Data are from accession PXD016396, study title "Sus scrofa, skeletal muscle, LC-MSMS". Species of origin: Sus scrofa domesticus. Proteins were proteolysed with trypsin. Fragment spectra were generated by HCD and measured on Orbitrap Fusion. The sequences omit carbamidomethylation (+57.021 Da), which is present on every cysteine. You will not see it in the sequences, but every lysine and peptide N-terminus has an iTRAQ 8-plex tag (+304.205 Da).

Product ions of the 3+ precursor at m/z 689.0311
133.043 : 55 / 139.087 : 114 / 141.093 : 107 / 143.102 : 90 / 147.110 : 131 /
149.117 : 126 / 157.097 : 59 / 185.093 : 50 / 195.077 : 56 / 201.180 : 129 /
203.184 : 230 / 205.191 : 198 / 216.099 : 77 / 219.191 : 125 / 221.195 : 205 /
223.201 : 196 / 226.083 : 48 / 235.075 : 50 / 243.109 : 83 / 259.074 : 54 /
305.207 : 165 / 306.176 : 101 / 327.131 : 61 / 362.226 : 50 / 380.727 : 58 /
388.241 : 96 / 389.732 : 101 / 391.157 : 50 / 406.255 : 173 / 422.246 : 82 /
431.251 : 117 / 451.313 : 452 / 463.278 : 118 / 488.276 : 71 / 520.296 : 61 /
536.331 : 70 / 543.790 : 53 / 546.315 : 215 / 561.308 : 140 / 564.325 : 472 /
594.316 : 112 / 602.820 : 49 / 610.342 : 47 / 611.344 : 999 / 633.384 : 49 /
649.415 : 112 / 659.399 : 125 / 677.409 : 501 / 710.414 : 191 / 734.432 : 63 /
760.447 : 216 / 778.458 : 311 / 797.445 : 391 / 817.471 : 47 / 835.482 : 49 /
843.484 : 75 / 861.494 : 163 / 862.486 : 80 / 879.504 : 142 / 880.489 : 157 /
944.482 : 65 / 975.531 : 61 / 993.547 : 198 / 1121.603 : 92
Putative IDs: {"TGTLTTNQM(+15.99)SVCK": "99%"}
Modified residues: oxidation on M9
Molecular formula: C71[13C]14H149N23[15N]2O29S2
Precursor error: -4.4 ppm
Intensity explained: 60%
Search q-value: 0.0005
Annotated peaks: 133.043 immonium C(cam); 216.099 internal TN; 235.075 internal M(+15.99)S; 243.109 internal NQ; 306.176 y2++; 406.255 b1+; 451.313 y1+; 463.278 b2+; 536.331 a3+; 546.315 b3-H2O+; 564.325 b3+; 594.316 y2-NH3+; 611.344 y2+; 649.415 a4+; 659.399 b4-H2O+; 677.409 b4+; 710.414 y3+; 760.447 b5-H2O+; 778.458 b5+; 797.445 y4+; 861.494 b6-H2O+; 879.504 b6+; 944.482 y5+; 975.531 b7-H2O+; 993.547 b7+; 1121.603 b8+